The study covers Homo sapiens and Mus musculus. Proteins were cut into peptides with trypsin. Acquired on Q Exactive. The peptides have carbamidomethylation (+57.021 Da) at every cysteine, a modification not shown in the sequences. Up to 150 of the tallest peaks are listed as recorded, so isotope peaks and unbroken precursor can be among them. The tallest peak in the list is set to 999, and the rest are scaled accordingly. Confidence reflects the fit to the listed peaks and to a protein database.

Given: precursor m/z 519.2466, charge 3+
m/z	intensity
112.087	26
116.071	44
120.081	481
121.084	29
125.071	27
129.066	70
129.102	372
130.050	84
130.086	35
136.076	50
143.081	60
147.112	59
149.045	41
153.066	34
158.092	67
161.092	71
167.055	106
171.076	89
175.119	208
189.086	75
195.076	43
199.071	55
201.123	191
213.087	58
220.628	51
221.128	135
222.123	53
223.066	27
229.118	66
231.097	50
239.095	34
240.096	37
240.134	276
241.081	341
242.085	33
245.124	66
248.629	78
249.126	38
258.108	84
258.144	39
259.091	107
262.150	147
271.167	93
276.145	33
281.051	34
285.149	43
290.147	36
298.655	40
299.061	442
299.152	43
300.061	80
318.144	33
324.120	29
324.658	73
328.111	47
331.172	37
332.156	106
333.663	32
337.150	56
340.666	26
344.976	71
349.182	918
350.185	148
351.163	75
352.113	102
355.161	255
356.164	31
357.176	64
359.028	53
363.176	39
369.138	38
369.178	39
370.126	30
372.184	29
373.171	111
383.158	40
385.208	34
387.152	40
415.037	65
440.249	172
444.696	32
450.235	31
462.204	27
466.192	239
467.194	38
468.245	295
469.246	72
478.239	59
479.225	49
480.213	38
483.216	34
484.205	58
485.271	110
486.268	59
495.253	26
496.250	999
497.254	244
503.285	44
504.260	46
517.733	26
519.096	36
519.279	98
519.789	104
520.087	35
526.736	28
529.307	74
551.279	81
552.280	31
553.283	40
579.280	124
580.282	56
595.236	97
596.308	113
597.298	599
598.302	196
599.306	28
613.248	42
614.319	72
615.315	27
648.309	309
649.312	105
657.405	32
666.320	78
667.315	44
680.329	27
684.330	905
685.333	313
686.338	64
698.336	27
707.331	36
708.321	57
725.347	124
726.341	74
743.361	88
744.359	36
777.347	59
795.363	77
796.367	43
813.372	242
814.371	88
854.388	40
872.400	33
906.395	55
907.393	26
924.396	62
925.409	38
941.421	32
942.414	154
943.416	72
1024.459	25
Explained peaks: 175.119 [y1 +R], 262.150 [y2 +S], 349.182 [y3 +S], 496.250 [y4 +F], 248.629 [y4(2+)], 597.298 [y5 +T], 299.152 [y5(2+)], 684.330 [y6 +S], 813.372 [y7 +E], 942.414 [y8 +E], 258.144 [b2 +EK], 373.171 [b3 +D], 614.319 [b5 +IQ], 743.361 [b6 +E], 372.184 [b6(2+)], 872.400 [b7 +E], 158.092 [y1-NH3], 245.124 [y2-NH3], 331.172 [y3-H2O], 332.156 [y3-NH3], 478.239 [y4-H2O], 479.225 [y4-NH3], 290.147 [y5-H2O(2+)], 666.320 [y6-H2O], 333.663 [y6-H2O(2+)], 795.363 [y7-H2O], 924.396 [y8-H2O], 526.736 [y9-H2O(2+)], 240.134 [b2-H2O], 355.161 [b3-H2O], 468.245 [b4-H2O], 596.308 [b5-H2O], 298.655 [b5-H2O(2+)], 725.347 [b6-H2O], 363.176 [b6-H2O(2+)], 854.388 [b7-H2O], 941.421 [b8-H2O], 161.092 [int(ST-CO)], 171.076 [int(ST-H2O)], 189.086 [int(ST)], 201.123 [int(DI-CO)], 229.118 [int(DI)], 231.097 [int(EE-CO)], 240.096 [int(QE-H2O)], 241.081 [int(EE-H2O)], 258.108 [int(QE)], 259.091 [int(EE)], 357.176 [int(DIQ)], 369.138 [int(QEE-H2O)], 387.152 [int(QEE)], 485.271 [int(KDIQ)], 112.087 [R-NH3 immonium], 120.081 [F immonium], 121.084 [F immonium+i], 242.085 [int(EE-H2O)+i], 350.185 [y3+i], 356.164 [b3-H2O+i], 469.246 [b4-H2O+i], 497.254 [y4+i], 598.302 [y5+i], 599.306 [y5+2i], 685.333 [y6+i], 686.338 [y6+2i], 744.359 [b6+i], 796.367 [y7-H2O+i], 814.371 [y7+i], 943.416 [y8+i]
Peptide call: EKDIQEESTFSSR - very strong, 99%
Mods: none; Molecular formula: C64H102N18O27; Matched intensity: 64%; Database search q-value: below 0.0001; Protein match: Leucine-rich PPR motif-containing protein, mitochondrial (LRPPRC, P42704); Residues: 65-77; Organism: Homo sapiens; Stretches of unproven order: E1-K2, I4-Q5